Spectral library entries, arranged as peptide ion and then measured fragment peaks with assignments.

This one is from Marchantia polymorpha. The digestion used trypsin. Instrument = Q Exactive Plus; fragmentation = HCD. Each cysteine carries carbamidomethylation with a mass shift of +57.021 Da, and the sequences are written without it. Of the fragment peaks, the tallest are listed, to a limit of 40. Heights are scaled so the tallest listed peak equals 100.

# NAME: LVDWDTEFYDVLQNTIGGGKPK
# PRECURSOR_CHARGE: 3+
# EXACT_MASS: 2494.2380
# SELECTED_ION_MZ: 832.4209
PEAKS
- 185.164 (100) (a2);
- 213.159 (32) (b2);
- 1142.048 (30) (y20++);
- 328.186 (23) (b3);
- 543.324 (21) (y6);
- 244.165 (20) (y2);
- 1112.640 (18) (y11);
- 991.497 (16) (y18++);
- 871.498 (16) (y9);
- 999.556 (16) (y10);
- 933.980 (13) (y17++);
- 1326.738 (13) (y13);
- 1084.535 (13) (y19++);
- 274.118 (11) (internal DW-CO);
- 302.112 (11) (internal DW);
- 159.091 (10) (immonium W);
- 1489.797 (9) (y14);
- 1211.714 (9) (y12);
- 656.408 (8) (y7);
- 818.940 (8) (y15++);
- 417.139 (8) (internal DWD);
- 757.455 (7) (y8);
- 982.523 (7) (y10-NH3);
- 129.102 (6) (y1-H2O);
- 1636.867 (6) (y15);
- 1133.539 (5) (y20-NH3++);
- 647.229 (5);
- 629.217 (5);
- 883.461 (5) (y16++);
- 518.189 (5) (internal DWDT);
- 794.296 (5);
- 378.165 (5) (internal TEF);
- 493.192 (5) (internal DTEF);
- 346.123 (4) (internal DTE);
- 745.403 (4) (y14++);
- 136.075 (4) (immonium Y);
- 328.116 (4) (internal DTE-H2O);
- 1284.527 (4) (b10);
- 1191.583 (4) (y21++);
- 486.302 (3) (y5)
Confidence in the match: 99%

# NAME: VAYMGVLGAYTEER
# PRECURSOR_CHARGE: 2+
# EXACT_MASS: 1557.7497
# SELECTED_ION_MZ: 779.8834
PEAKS
- 825.372 (100) (y7);
- 938.456 (86) (y8);
- 1094.547 (76) (y10);
- 136.076 (75) (immonium Y);
- 334.176 (40) (b3);
- 1225.588 (31) (y11);
- 768.351 (17) (y6);
- 171.112 (17) (b2);
- 522.237 (17) (b5);
- 1037.523 (17) (y9);
- 175.119 (14) (y1);
- 697.314 (14) (y5);
- 289.155 (12);
- 494.243 (11) (a5);
- 304.161 (10) (y2);
- 267.116 (9) (internal YM-CO);
- 722.836 (9);
- 1388.657 (9) (y12);
- 143.118 (8) (a2);
- 534.252 (8) (y4);
- 288.137 (8) (internal MGV);
- 352.132 (8) (internal YMG);
- 621.305 (7) (b6);
- 295.111 (7) (internal YM);
- 120.081 (7);
- 219.112 (6);
- 593.314 (6) (a6);
- 635.320 (5);
- 451.203 (5) (internal YMGV);
- 129.102 (5);
- 423.167 (5) (internal AYMG);
- 235.107 (5) (internal AY);
- 389.218 (5);
- 104.273 (5);
- 359.174 (5);
- 458.243 (5);
- 576.286 (5);
- 477.216 (5);
- 423.208 (5);
- 490.266 (4)
Confidence in the match: 99%